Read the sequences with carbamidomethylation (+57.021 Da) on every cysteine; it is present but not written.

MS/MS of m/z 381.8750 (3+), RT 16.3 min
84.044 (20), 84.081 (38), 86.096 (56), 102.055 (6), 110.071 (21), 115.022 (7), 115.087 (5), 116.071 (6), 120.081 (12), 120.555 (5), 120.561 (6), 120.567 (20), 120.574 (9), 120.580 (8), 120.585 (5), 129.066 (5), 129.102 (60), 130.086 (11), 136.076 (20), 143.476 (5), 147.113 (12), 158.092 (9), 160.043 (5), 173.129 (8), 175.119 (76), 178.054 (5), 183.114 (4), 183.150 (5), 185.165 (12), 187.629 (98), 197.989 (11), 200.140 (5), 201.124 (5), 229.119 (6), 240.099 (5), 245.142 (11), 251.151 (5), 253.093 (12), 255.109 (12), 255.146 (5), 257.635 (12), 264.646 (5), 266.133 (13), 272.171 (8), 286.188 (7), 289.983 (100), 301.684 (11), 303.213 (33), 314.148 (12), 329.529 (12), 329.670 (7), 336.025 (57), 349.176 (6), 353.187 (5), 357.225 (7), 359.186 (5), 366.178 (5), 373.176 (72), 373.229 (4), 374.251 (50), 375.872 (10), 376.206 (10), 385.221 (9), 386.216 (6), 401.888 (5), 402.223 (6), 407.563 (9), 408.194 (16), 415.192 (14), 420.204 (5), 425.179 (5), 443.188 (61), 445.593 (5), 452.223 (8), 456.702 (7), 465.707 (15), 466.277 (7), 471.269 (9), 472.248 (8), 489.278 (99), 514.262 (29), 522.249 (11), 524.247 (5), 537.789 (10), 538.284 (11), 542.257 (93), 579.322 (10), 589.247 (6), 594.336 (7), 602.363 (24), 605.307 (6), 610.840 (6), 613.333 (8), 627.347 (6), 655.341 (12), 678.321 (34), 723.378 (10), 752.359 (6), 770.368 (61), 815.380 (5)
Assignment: (ac)-DREVLDAKR
Reliability: 0.60
Ion assignments: y_1 at 175.119, y_2 at 303.213, y_3 at 374.251, y_3++ at 187.629, y_4 at 489.278, y_4++ at 245.142, y_5 at 602.363, y_5++ at 301.684, y_8+++ at 329.529, b_2 at 314.148, b_3 at 443.188, b_4 at 542.257, b_5 at 655.341, b_6 at 770.368, y_1-NH3 at 158.092, y_2-NH3 at 286.188, y_3-NH3 at 357.225, y_4-H2O at 471.269, y_4-NH3 at 472.248, b_3-H2O at 425.179, b_4-H2O at 524.247, b_6-H2O at 752.359, a_3 at 415.192, a_4 at 514.262, a_5 at 627.347, p-H2O+++ at 375.872, internal AK at 200.140, internal EV-CO at 201.124, internal EV at 229.119, internal REV at 385.221, imm(E-H2O) at 84.044, imm(K-NH3) at 84.081, imm(L/I) at 86.096, imm(E) at 102.055, p-H2O+++ M+1 at 376.206

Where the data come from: The sample derives from Caenorhabditis elegans. Digestion enzyme: trypsin. The instrument used was Orbitrap Ascend.